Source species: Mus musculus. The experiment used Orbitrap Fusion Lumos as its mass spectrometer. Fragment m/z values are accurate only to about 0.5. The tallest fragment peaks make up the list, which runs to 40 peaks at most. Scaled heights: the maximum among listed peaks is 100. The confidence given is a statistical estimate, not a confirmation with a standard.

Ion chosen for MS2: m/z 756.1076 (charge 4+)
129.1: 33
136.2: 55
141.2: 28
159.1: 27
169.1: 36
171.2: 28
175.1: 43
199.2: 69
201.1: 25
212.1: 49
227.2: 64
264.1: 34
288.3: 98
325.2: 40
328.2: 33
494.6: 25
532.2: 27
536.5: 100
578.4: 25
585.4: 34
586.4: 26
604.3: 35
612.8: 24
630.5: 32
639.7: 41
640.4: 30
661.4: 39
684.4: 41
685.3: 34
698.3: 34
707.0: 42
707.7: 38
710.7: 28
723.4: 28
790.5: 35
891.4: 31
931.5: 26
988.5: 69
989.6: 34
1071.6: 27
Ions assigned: none
Sequence: unknown
Neutral mass: 3020.401 Da